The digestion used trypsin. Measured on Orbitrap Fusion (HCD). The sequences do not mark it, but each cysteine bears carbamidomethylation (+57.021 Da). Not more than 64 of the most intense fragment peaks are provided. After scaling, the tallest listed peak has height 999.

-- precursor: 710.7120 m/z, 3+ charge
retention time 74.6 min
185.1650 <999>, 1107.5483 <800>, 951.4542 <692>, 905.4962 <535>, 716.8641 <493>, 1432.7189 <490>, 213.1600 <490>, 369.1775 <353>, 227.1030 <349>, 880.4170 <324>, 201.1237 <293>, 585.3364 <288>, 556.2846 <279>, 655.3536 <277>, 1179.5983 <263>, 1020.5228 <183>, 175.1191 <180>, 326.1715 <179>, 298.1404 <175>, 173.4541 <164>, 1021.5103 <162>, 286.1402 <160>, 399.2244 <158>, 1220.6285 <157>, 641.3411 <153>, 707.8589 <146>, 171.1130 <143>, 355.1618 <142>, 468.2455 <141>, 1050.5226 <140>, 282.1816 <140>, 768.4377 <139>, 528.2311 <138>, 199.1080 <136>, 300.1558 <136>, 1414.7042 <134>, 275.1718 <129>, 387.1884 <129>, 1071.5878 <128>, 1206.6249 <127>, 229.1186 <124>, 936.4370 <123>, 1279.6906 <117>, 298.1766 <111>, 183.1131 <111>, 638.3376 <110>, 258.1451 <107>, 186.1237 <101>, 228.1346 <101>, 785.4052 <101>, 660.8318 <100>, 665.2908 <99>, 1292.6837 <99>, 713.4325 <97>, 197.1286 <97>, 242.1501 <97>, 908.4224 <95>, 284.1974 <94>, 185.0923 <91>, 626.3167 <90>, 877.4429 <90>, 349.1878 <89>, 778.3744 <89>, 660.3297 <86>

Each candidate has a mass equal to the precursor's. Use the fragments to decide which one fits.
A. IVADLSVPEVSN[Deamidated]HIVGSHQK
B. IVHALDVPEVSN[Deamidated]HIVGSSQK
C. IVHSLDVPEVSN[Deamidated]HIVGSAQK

A, which is IVADLSVPEVSN[Deamidated]HIVGSHQK. In terms of matched b and y ions, the counts are 13 for A, 3 for B and 2 for C.

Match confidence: 0.99
Ion assignments:
ion	m/z
y2	275.1718
y5	556.2846
y6	655.3536
y7	768.4377
y8	905.4962
y9	1020.5228
y10	1107.5483
y11	1206.6249
y13	1432.7189
y13++	716.8641
b2	213.1600
b3	284.1974
b4	399.2244
y2-NH3	258.1451
y13-H2O	1414.7042
y13-H2O++	707.8589
a2	185.1650
int VA	171.1130
int LS-H2O	183.1131
int VP	197.1286
int PE-CO	199.1080
int LS	201.1237
int PE	227.1030
int DL	229.1186
int VAD	286.1402
int ADL	300.1558
int VPE	326.1715
int ADLS	387.1884
int PEVSN[Deamidated]	528.2311
int PEVSN[Deamidated]H	665.2908